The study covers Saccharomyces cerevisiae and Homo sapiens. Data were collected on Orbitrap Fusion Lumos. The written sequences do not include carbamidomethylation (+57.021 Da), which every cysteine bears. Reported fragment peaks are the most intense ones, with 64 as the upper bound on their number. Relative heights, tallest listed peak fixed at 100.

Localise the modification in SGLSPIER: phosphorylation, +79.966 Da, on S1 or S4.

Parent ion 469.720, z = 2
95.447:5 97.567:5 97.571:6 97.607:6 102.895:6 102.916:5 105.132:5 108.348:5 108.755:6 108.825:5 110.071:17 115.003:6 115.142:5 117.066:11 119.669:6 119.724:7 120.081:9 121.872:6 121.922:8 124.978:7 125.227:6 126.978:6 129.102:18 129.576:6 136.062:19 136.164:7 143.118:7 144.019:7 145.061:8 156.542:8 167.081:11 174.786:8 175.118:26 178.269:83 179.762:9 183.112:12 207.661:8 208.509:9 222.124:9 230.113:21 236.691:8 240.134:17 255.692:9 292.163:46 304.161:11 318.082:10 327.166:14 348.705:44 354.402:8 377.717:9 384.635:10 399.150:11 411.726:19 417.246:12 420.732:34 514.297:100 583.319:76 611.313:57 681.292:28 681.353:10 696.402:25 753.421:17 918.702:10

The site turns out to be S4: SGLS(ph)PIER. On the basis of b2 at 145.061 and y5 at 681.292, the site that fits is S4, not S1.

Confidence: confident, 99%
Annotated peaks: 175.118 = y1, 304.161 = y2, 417.246 = y3, 514.297 = y4, 681.292 = y5, 145.061 = b2, 583.319 = y5-H3PO4, 292.163 = y5-H3PO4++, 696.402 = y6-H3PO4, 348.705 = y6-H3PO4++, 753.421 = y7-H3PO4, 240.134 = b3-H2O, 327.166 = b4-H3PO4, 117.066 = a2, 420.732 = parent-H3PO4++